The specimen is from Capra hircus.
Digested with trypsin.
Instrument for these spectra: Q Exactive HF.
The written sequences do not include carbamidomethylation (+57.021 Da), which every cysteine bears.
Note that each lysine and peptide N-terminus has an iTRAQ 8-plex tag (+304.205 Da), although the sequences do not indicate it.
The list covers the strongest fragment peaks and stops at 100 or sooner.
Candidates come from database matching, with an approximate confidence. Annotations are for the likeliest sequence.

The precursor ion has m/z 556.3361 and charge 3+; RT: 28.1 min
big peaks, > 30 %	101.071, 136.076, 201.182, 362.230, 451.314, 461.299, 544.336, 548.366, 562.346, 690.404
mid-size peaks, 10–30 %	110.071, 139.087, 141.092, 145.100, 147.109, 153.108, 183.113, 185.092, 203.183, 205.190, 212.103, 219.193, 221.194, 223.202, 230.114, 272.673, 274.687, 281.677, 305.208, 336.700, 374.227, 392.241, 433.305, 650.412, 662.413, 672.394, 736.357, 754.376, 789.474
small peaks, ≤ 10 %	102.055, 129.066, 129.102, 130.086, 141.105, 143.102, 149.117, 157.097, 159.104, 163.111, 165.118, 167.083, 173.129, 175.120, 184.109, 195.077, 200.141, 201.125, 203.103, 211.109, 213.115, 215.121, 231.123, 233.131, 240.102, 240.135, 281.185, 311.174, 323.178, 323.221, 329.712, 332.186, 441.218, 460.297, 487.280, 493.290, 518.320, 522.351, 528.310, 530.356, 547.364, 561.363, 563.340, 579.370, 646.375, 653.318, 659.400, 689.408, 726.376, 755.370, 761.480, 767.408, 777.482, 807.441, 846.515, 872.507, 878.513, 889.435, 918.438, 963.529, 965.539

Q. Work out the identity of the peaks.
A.
451.314 y1 +K
548.366 y2 +P
274.687 y2++
878.513 y5 +TTQ
362.230 b1 +G
461.299 b2 +V
562.346 b3 +T
690.404 b4 +Q
789.474 b5 +V
530.356 y2-H2O
659.400 y3-NH3
544.336 b3-H2O
672.394 b4-H2O
872.507 b6-H2O
433.305 a2
662.413 a4
761.480 a5
101.071 imm Q
305.208 whole tag

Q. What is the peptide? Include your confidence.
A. GVTQVTTQPK
Chance of being right: 0.99